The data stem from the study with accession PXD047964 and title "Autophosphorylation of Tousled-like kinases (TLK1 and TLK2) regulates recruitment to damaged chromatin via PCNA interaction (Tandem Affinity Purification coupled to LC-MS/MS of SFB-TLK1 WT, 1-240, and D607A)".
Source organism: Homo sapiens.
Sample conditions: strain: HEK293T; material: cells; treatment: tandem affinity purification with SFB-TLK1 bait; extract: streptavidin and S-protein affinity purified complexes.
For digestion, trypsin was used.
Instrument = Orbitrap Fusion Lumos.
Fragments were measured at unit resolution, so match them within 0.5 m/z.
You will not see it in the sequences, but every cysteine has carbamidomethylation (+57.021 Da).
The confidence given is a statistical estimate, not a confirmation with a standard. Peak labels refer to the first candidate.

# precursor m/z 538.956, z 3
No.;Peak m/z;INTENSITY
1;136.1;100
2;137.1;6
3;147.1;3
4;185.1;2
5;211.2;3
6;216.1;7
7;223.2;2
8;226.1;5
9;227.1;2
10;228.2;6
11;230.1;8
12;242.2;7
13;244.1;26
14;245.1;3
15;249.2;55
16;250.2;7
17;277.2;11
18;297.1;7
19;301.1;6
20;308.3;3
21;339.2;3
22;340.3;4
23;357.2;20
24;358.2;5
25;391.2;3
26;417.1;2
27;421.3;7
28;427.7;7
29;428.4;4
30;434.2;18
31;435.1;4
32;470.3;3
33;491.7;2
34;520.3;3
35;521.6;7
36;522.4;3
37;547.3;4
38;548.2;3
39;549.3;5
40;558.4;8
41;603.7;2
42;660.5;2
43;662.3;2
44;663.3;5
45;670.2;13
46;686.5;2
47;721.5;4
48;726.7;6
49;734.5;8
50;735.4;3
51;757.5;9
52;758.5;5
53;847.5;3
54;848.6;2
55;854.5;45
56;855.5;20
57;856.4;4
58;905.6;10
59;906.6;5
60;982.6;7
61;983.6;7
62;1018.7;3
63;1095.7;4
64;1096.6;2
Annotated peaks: 297.1: y2 | 434.2: y3 | 547.3: y4 | 757.5: y6 | 854.5: y7 | 982.6: y8 | 1095.7: y9 | 670.2: y11^2 | 277.2: b2 | 391.2: b3 | 520.3: b4 | 249.2: a2 | 136.1: imm(Y) | 435.1: y3 13C | 758.5: y6 13C | 855.5: y7 13C | 1096.6: y9 13C
ID: YLNEIKPPIIHYD
Estimated probability: 99%
Next best: none in contention
Modified residues: none | Cleavages seen: 9 of 12